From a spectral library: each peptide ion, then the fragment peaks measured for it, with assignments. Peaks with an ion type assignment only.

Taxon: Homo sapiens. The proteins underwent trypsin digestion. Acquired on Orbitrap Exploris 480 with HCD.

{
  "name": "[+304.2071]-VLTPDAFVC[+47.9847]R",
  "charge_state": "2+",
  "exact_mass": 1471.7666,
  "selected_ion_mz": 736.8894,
  "mz_array": [112.087, 120.080, 158.092, 175.118, 213.087, 284.123, 305.214, 326.112, 376.287, 404.282, 425.180, 489.370, 517.366, 572.249, 590.418, 600.403, 618.413, 643.285, 830.492, 855.364, 873.534, 901.529, 956.412, 1020.604, 1048.598, 1119.666, 1147.666],
  "intensity_array": [2, 11, 3, 100, 2, 2, 10, 45, 7, 22, 13, 1, 18, 6, 2, 3, 26, 3, 13, 8, 1, 11, 1, 4, 10, 1, 5],
  "ion": ["Imm-R-NH3", "Imm-F", "y1-NH3", "y1", "int PD", "int PDA", "cleaved tag", "y2", "a1", "b1", "y3", "a2", "b2", "y4", "a3", "b3-H2O", "b3", "y5", "b5", "y7", "a6", "b6", "y8", "a7", "b7", "a8", "b8"]
}
Est. probability: 90%